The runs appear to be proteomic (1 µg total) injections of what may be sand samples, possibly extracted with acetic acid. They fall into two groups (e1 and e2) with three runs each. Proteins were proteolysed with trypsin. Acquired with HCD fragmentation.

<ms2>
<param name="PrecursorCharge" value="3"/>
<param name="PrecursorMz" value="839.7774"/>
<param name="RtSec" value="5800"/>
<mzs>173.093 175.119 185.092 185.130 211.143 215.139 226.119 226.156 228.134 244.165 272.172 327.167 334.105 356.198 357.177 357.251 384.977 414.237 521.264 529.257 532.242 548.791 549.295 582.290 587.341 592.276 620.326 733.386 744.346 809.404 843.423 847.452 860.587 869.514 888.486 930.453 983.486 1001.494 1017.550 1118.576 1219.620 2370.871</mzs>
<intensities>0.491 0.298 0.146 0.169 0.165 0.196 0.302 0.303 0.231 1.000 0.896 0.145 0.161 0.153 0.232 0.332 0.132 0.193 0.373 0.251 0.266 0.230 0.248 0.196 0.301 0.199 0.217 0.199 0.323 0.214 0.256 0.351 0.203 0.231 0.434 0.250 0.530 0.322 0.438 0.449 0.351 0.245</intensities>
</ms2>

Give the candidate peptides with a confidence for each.
  TALQDASGVASLLATTECVVTEIPK [almost certain]

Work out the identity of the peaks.
b2 173.093, internal AL 185.130, internal IP 211.143, y2-H2O 226.156, internal GVA 228.134, y2 244.165, internal TEC 334.105, internal LQD 357.177, y3 357.251, b4 414.237, b5 529.257, b6-H2O 582.290, y5 587.341, b8 744.346, b9 843.423, y8 888.486, b11-H2O 983.486, b11 1001.494, y10 1118.576, y11 1219.620

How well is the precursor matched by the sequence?
Compared with the calculated m/z (839.7754), the error amounts to +2.4 ppm.

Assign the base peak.
The signal at m/z 244.165 corresponds to y2, namely the last 2 residues (PK), charge 1+.

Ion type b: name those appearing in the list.
b2, b4, b5, b8, b9 and b11.